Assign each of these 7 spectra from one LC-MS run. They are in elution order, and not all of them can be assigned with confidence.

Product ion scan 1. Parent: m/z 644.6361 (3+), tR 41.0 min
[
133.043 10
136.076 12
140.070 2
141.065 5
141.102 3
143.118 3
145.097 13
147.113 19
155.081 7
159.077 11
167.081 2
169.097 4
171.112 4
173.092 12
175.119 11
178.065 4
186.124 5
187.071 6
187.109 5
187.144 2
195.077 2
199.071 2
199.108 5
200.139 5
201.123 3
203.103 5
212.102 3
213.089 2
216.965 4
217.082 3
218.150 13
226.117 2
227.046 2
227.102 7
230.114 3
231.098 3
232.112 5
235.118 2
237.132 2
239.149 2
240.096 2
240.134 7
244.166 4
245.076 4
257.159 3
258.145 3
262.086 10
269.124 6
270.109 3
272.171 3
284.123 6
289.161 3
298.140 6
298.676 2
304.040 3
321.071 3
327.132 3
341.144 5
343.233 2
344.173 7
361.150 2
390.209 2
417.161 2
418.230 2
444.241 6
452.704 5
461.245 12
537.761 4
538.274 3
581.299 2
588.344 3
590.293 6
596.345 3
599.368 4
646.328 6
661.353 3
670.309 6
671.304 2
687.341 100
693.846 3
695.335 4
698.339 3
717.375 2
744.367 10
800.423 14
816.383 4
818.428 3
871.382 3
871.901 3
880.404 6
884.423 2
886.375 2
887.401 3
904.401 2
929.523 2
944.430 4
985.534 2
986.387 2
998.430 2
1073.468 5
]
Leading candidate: ATEDEGSEQK[Carbamidomethyl]IPEATNR - 70%
Peak annotations:
145.097: a2
155.081: b2-H2O
173.092: b2
175.119: y1
284.123: b3-H2O
289.161: y2
298.140: internal-PEA
344.173: y6 2+
390.209: y3
417.161: b4
461.245: y4
590.293: y5
670.309: y6-NH3
687.341: y6
693.846: y12 2+
800.423: y7
871.901: y15-NH3 2+
880.404: y15 2+
985.534: y8

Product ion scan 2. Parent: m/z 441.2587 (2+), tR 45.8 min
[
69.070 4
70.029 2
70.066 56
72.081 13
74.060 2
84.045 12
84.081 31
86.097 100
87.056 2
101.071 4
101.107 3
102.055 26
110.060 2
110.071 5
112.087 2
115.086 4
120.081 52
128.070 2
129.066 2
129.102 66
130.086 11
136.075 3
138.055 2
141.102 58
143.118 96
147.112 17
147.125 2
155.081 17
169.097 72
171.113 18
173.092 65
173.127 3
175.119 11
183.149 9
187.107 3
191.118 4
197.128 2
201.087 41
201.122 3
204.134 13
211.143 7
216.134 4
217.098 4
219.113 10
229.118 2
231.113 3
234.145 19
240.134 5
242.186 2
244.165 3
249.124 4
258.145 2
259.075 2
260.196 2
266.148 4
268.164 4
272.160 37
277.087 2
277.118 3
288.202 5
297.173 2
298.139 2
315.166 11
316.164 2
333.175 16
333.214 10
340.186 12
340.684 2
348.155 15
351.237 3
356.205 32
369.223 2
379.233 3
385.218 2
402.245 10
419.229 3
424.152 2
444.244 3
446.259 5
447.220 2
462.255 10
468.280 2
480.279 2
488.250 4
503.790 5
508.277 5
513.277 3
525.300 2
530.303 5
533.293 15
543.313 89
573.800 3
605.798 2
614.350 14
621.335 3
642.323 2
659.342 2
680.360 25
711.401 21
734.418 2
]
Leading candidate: K[Acetyl]PAPTTPK - 85%
Mods: acetylation on K1
Theoretical neutral mass: 880.5018 Da
Share of listed intensity explained: 38%
From protein: Proteoglycan 4 (PRG4, Q92954)
Organism: Homo sapiens
Order taken from the database: none
Peak annotations:
70.066: Imm-P
74.060: Imm-T
84.081: Imm-K-NH3
101.107: Imm-K
129.102: y1-H2O
130.086: y1-NH3
143.118: a1
147.112: y1
244.165: y2
266.148: internal-PAP
268.164: b2
272.160: y5 2+
356.205: y7 2+
419.229: b4-NH3
446.259: y4
525.300: y5-H2O
543.313: y5
614.350: y6
711.401: y7

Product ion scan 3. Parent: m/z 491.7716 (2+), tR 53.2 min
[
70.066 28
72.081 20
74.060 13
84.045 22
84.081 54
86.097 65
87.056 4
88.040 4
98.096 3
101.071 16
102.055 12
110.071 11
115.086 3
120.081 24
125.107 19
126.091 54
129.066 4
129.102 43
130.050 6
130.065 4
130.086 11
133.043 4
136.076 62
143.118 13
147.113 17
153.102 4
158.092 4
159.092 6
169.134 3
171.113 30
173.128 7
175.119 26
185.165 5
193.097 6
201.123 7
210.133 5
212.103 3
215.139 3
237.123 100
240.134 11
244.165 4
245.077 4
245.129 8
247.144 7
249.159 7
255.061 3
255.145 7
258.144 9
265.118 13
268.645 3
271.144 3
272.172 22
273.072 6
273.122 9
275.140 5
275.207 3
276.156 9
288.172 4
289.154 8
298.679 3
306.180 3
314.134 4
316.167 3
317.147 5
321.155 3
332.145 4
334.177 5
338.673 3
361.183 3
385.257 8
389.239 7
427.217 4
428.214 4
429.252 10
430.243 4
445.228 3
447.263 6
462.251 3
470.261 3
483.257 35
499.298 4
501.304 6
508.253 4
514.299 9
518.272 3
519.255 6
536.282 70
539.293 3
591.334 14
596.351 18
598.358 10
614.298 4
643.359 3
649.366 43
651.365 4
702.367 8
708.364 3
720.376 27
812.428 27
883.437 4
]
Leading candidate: [Acetyl]-KYLPTYR - 75%; K[Acetyl]YLPTYR - 15%
The doubt is over which residue is modified.
From protein: Myeloperoxidase (MPO, P05164)
Organism: Homo sapiens
Peak annotations, assuming the first:
70.066: Imm-P
74.060: Imm-T
84.081: Imm-K-NH3
86.097: Imm-L/I
136.076: Imm-Y
143.118: a1
158.092: y1-NH3
171.113: b1
175.119: y1
268.645: y4 2+
306.180: a2
316.167: b2-H2O
317.147: b2-NH3
321.155: y2-NH3
334.177: b2
429.252: b3-H2O
447.263: b3
483.257: parent-NH3 2+
518.272: y4-H2O
519.255: y4-NH3
536.282: y4
649.366: y5
812.428: y6

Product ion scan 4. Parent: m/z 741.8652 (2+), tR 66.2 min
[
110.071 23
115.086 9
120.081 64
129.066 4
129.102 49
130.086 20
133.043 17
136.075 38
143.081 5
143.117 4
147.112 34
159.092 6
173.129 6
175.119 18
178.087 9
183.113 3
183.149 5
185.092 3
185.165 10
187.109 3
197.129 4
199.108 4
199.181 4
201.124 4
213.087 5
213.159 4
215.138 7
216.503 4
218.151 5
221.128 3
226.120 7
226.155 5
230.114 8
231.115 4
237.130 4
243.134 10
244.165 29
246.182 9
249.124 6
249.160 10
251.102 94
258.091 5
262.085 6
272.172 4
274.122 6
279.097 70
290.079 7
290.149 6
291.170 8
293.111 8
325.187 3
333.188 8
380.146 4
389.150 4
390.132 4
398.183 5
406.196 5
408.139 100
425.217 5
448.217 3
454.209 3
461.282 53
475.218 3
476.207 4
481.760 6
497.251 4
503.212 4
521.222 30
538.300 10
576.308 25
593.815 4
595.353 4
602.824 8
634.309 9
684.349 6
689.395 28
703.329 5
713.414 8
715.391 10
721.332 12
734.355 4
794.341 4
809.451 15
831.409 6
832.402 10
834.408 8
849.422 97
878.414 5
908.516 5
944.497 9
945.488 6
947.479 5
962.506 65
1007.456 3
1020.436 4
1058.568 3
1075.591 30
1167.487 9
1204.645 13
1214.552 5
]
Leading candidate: DYELLC[Carbamidomethyl]LDGTRK - 99%
Mods: carbamidomethylation on C6
Theoretical neutral mass: 1481.7184 Da
Share of listed intensity explained: 66%
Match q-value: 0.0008
From protein: Serotransferrin (TF, P02787)
Organism: Homo sapiens
Order taken from the database: G9-R11
Peak annotations:
129.102: y1-H2O
130.086: y1-NH3
133.043: Imm-C(cam)
136.075: Imm-Y
147.112: y1
215.138: internal-EL-CO
243.134: internal-EL
251.102: a2
274.122: internal-LC[Carbamidomethyl]
279.097: b2
293.111: internal-YE
380.146: a3
389.150: internal-C[Carbamidomethyl]LD
390.132: b3-H2O
406.196: internal-YEL
408.139: b3
425.217: y7 2+
461.282: y4
481.760: y8 2+
503.212: b4-H2O
521.222: b4
538.300: y9 2+
576.308: y5
593.815: y10-H2O 2+
602.824: y10 2+
634.309: b5
684.349: y11 2+
689.395: y6
794.341: b6
831.409: y7-H2O
832.402: y7-NH3
849.422: y7
944.497: y8-H2O
945.488: y8-NH3
962.506: y8
1058.568: y9-NH3
1075.591: y9
1204.645: y10

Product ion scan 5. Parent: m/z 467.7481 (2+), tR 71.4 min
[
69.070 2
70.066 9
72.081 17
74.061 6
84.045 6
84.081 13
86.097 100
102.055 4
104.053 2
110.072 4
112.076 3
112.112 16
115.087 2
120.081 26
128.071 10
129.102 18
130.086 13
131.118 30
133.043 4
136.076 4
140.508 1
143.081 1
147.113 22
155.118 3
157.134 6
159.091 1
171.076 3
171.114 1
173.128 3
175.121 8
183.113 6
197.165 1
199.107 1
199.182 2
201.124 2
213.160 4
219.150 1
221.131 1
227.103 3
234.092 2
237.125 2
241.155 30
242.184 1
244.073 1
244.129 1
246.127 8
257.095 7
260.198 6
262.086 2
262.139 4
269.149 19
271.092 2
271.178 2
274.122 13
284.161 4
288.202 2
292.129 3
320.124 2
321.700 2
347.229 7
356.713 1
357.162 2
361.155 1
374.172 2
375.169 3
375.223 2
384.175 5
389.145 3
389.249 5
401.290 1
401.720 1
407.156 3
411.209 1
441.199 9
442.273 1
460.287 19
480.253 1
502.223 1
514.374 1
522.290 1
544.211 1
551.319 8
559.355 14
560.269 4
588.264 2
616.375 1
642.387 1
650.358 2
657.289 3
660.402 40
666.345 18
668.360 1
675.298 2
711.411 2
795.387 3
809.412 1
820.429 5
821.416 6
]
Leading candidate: [Delta:H(2)C(2)]-IEDGFSLK - 90%
Mods: an acetaldehyde adduct on the N-terminus
Theoretical neutral mass: 933.4807 Da
Share of listed intensity explained: 54%
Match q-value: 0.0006
From protein: Antithrombin-III (SERPINC1, P01008)
Organism: Homo sapiens
Order taken from the database: none
Peak annotations:
84.045: Imm-E-H2O
84.081: Imm-K-NH3
86.097: Imm-L/I
102.055: Imm-E
112.112: a1
120.081: Imm-F
129.102: y1-H2O
130.086: y1-NH3
147.113: y1
173.128: internal-SL-CO
183.113: internal-SL-H2O
201.124: internal-SL
241.155: a2
242.184: y2-H2O
260.198: y2
269.149: b2
292.129: internal-GFS
320.124: internal-DGF
347.229: y3
384.175: b3
407.156: internal-DGFS
441.199: b4
551.319: y5
560.269: a5
588.264: b5
657.289: b6-H2O
666.345: y6
675.298: b6
795.387: y7

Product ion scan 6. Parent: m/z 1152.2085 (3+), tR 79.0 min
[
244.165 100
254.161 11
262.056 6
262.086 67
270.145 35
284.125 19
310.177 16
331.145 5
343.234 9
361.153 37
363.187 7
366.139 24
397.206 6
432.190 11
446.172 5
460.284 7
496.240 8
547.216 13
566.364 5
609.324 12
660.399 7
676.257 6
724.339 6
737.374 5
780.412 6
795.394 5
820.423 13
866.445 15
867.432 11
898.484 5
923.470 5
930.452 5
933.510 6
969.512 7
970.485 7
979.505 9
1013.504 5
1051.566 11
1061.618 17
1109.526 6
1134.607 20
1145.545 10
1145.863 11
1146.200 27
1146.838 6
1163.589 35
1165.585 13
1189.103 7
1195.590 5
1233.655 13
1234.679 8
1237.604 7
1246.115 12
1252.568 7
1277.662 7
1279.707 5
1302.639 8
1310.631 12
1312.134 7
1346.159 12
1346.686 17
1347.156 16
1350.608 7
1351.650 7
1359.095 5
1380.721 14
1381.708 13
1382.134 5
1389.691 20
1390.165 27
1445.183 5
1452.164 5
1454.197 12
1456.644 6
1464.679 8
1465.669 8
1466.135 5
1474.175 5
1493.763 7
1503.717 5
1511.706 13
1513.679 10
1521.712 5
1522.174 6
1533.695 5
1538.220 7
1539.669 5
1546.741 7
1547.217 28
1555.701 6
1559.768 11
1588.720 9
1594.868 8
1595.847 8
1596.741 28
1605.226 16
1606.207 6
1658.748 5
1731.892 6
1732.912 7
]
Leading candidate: TC[Carbamidomethyl]VADESAENC[Carbamidomethyl]DK[Carbamyl]SLHTLFGDKLC[Carbamidomethyl]TVATLR - 75%
Peak annotations:
262.086: b2
361.153: b3
432.190: b4
460.284: y4
547.216: b5
660.399: y6
676.257: b6
820.423: y7
933.510: y8
1061.618: y9
1146.200: parent-H2O 3+
1233.655: y11
1237.604: y21-H2O 2+
1252.568: b22-H2O 2+
1302.639: y22-NH3 2+
1346.686: y23 2+
1380.721: y12
1390.165: y24 2+
1503.717: y26-NH3 2+
1533.695: b27 2+
1594.868: y14
1731.892: y15

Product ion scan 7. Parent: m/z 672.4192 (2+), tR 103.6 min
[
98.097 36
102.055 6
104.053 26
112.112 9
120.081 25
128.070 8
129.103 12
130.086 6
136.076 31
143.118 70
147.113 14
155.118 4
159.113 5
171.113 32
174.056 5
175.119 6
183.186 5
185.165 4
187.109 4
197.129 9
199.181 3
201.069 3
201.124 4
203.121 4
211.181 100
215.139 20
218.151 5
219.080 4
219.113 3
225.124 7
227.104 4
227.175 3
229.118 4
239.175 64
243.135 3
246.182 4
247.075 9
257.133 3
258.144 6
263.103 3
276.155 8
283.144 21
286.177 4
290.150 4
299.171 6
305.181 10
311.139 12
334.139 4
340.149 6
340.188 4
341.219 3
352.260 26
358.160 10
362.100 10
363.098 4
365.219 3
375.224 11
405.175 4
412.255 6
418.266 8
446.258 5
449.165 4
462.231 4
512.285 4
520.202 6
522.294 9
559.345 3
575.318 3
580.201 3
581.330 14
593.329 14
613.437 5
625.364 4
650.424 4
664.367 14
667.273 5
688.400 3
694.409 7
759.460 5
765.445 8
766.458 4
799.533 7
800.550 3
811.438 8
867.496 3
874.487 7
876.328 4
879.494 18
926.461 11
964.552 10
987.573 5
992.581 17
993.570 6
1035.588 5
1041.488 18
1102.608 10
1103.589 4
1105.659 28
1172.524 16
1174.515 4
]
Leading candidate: [Delta:H(2)C(2)]-LVLLNAIYLSAK - 85%
Mods: an acetaldehyde adduct on the N-terminus
Theoretical neutral mass: 1342.8224 Da
Share of listed intensity explained: 38%
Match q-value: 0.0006
From protein: Plasma protease C1 inhibitor (SERPING1, P05155)
Organism: Homo sapiens
Order taken from the database: L1-V2
Peak annotations:
112.112: a1
129.103: y1-H2O
130.086: y1-NH3
136.076: Imm-Y
147.113: y1
201.124: y2-NH3
211.181: a2
218.151: y2
239.175: b2
299.171: internal-LNA
305.181: y3
341.219: internal-LLN
352.260: b3
412.255: internal-LLNA
418.266: y4
581.330: y5
650.424: b6
694.409: y6
765.445: y7
879.494: y8
992.581: y9
1105.659: y10

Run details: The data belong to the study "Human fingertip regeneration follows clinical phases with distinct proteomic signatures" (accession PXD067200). The material is from Homo sapiens. Sample details: material: wound fluid; clinical group: fingertip amputation wound; treatment: silicone finger cap. Digestion: trypsin. The peptides were measured on Q Exactive HF.